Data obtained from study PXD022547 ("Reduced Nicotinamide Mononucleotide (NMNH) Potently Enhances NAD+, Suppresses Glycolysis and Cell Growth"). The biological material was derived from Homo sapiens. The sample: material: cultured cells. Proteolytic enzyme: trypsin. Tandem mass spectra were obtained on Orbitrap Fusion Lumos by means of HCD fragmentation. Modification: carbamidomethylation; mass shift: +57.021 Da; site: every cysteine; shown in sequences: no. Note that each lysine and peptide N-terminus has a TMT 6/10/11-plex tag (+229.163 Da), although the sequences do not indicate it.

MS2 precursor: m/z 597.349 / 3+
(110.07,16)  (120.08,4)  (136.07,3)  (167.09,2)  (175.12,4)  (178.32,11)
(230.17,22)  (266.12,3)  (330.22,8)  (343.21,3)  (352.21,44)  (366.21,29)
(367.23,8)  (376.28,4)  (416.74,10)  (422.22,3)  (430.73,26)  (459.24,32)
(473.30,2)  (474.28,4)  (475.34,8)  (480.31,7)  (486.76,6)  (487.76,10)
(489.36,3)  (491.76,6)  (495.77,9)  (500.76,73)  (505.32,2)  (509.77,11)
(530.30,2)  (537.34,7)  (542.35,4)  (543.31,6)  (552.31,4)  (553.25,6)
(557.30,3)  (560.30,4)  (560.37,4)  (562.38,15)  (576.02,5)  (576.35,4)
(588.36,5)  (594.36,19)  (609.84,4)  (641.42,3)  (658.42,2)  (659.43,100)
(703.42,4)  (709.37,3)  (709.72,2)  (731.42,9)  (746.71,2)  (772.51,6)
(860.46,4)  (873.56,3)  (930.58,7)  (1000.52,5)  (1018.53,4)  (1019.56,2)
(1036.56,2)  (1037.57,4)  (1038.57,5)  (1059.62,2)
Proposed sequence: HLGGHEGTIPSKV, very strong, 99%
Mods: only the fixed ones | Monoisotopic mass: 1789.0252 Da | Intensity explained: 69% | Cleavages seen: 11 of 12 | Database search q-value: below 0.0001
Peak assignments: 110.07 H immonium; 230.17 tag ion; 330.22 y4^2+; 366.21 b5^2+; 367.23 b1; 430.73 b6^2+; 459.24 b7^2+; 475.34 y2; 480.31 b2; 500.76 b8-H2O^2+; 509.77 b8^2+; 537.34 b3; 542.35 internal PSK; 557.30 b9-H2O^2+; 562.38 y3; 576.35 b4-H2O; 594.36 b4; 641.42 y4-H2O; 659.43 y4; 703.42 a5; 731.42 b5; 772.51 y5; 860.46 b6; 873.56 y6; 930.58 y7; 1000.52 b8-H2O; 1018.53 b8; 1059.62 y8